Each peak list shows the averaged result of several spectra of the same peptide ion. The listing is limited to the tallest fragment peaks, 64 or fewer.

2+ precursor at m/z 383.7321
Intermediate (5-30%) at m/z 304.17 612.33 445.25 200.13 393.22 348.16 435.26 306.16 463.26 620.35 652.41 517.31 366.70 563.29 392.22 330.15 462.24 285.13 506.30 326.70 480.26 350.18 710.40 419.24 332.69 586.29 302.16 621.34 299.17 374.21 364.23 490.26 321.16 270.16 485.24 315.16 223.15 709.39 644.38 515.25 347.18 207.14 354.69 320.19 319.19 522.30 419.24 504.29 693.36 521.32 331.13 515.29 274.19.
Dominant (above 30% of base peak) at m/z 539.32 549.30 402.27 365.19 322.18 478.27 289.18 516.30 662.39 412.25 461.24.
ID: NLHLAAK
Assignment confidence: near certain
Alternatives: none close
Mods: none
Calculated mass: 765.4497 Da
Order not shown by the fragments: none
Fragment matches: a2 at 200.13 | y5²⁺ at 270.16 | y3 at 289.18 | b6-NH3²⁺ at 302.16 | int HLA at 322.18 | y6²⁺ at 326.70 | b3-H2O at 347.18 | b3-NH3 at 348.16 | int LHL at 364.23 | b3 at 365.19 | int HLAA at 393.22 | y4 at 402.27 | int LHLA at 435.26 | b4-NH3 at 461.24 | b4 at 478.27 | y5-NH3 at 522.30 | y5 at 539.32 | b5 at 549.30 | b6 at 620.35 | y6 at 652.41

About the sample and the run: The sample material stems from Zea mays. Fragmentation | CID.